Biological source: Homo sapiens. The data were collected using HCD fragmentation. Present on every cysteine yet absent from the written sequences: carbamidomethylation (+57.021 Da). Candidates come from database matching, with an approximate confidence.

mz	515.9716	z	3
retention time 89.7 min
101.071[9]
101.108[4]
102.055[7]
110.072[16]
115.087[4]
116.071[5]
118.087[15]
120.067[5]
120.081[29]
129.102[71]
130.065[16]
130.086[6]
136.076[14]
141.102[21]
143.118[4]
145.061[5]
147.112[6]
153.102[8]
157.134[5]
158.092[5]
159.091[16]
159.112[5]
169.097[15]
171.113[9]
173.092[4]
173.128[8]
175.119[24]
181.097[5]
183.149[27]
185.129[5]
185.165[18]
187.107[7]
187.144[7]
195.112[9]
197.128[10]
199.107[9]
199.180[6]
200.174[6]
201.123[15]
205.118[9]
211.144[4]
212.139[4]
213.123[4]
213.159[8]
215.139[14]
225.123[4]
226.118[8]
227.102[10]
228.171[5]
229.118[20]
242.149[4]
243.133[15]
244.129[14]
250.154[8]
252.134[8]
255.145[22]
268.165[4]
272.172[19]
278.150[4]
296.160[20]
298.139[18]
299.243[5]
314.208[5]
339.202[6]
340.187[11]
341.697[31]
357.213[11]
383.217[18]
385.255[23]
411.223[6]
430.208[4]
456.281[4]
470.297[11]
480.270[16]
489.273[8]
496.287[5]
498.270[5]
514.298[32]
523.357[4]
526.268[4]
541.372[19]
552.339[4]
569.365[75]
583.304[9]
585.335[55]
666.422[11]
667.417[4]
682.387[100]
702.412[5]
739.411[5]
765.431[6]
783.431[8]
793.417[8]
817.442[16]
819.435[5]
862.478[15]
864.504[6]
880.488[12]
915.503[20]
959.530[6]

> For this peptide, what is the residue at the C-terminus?
Residue: arginine (R).

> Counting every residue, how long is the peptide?
Its length is 14 residues.

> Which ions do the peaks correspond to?
175.119	y1 +R
272.172	y2 +P
385.255	y3 +I
514.298	y4 +E
585.335	y5 +A
682.387	y6 +P
341.697	y6^2+
783.431	y7 +T
880.488	y8 +P
489.273	y9^2+ +P
228.171	b2 +KV
357.213	b3 +E
470.297	b4 +L
569.365	b5 +V
666.422	b6 +P
158.092	y1-NH3
255.145	y2-NH3
496.287	y4-H2O
765.431	y7-H2O
383.217	y7-H2O^2+
862.478	y8-H2O
959.530	y9-H2O
480.270	y9-H2O^2+
211.144	b2-NH3
339.202	b3-H2O
340.187	b3-NH3
552.339	b5-NH3
101.108	a1
200.174	a2
541.372	a5
141.102	int. PA-CO
169.097	int. PA
171.113	int. PT-CO
181.097	int. PT-H2O
185.165	int. LV-CO
195.112	int. PP
197.128	int. VP
199.107	int. PT
201.123	int. VE-CO
213.159	int. LV
215.139	int. EL-CO
225.123	int. EL-H2O
229.118	int. VE
243.133	int. EL
278.150	int. PPT-H2O
296.160	int. PPT
298.139	int. PAE
411.223	int. PAEI
102.055	immonium E

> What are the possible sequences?
  KVELVPPTPAEIPR	confident, 99%

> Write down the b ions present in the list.
b2, b3, b4, b5 and b6.

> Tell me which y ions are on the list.
y1, y2, y3, y4, y5, y6, y7, y8 and y9.

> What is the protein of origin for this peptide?
ATP synthase F(0) complex subunit g, mitochondrial (ATP5MG, O75964), residues 35 to 48.